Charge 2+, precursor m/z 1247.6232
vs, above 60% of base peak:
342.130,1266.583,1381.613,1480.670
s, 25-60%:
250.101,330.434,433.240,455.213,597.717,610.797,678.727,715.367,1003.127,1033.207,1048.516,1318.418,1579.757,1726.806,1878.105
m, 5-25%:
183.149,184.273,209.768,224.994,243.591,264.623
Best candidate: LSPDELLFVVDSMMGQEAVNTAK (highly likely, 90%)
Precursor mass error: +7.5 ppm | Intensity explained: 57% | Cleavages seen: 7 of 22 | Protein's organism: Chlorobaculum tepidum | Stretches of unproven order: L1-L7, S12-M13, M14-V19, N20-K23
Assignments: int PDE (342.130), y4 (433.240), int PDEL (455.213), y7-NH3 (715.367), y10 (1048.516), y12 (1266.583), y13 (1381.613), y14 (1480.670), y15 (1579.757), y16 (1726.806)

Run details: The sample was sourced from Chlorobaculum tepidum TLS. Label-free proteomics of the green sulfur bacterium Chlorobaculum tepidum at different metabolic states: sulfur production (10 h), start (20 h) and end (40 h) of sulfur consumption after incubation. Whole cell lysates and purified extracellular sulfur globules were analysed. Sample details: material: whole cell lysate; time: 40 hours post incubation. Digestion of the proteins employed trypsin. Fragment ions were generated by HCD.